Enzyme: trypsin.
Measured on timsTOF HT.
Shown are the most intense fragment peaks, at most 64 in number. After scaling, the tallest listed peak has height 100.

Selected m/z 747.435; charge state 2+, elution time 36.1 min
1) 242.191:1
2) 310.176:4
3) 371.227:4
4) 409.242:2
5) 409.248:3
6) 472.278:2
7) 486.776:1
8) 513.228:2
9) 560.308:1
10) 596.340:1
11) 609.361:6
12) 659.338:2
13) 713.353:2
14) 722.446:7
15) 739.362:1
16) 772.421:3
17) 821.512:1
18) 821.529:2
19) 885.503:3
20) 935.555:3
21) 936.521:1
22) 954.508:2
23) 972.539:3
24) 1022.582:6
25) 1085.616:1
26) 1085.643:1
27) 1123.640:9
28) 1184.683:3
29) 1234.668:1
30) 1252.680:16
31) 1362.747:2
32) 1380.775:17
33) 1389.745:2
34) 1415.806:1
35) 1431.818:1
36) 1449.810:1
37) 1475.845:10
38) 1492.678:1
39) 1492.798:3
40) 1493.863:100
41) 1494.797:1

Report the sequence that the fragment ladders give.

The precursor at m/z 747.435, charge 2+, has a neutral mass of 1492.855 Da.

y fragments, read from the C-terminus, starting with one water and one proton (19.018):
y2 310.176: +291.158 = perhaps K + Y (order unknown)
y3 409.242: +99.066 = V
y5 609.361: +200.119 = perhaps L/I + S, or T + V (order unknown)
y6 722.446: +113.085 = L/I
y7 821.512: +99.066 = V
y8 935.555: +114.043 = N
y9 1022.582: +87.027 = S
y10 1123.640: +101.058 = T
y11 1252.680: +129.040 = E
y12 1380.775: +128.095 = K
MH+ - last y ion: 113.09 = L/I

b ions read from the N-terminal end; the starting point is a proton (1.007):
b2 242.191: +241.184 = perhaps K + L/I (order unknown)
b3 371.227: +129.036 = E
b4 472.278: +101.051 = T
b? 772.421: +300.143 = a gap of unknown composition
b? 885.503: +113.082 = L/I
b? 972.539: +87.036 = S
b? 1085.616: +113.077 = L/I
b? 1184.683: +99.067 = V
From the final b ion to the full peptide (MH+, water subtracted): 291.17 = perhaps K + Y (order unknown)

Together the steps give LKETSNVLSLV[gap 291.158], with each open stretch written as its mass. Each L may be isoleucine.

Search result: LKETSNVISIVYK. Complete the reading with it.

291.158 = YK (calculated 291.158)
Total: 1492.850 Da calculated, 1492.855 Da from the precursor.

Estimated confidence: secure, 99%
Ion assignments: {"b2": 242.191, "y2": 310.176, "b3": 371.227, "y3": 409.242, "b4": 472.278, "b9 2+": 486.776, "y5": 609.361, "y6": 722.446, "b7": 772.421, "y7": 821.512, "b8": 885.503, "y8": 935.555, "b9": 972.539, "y9": 1022.582, "b10": 1085.616, "y10": 1123.640, "b11": 1184.683, "y11-H2O": 1234.668, "y11": 1252.680, "y12-H2O": 1362.747, "y12": 1380.775, "parent": 1493.863}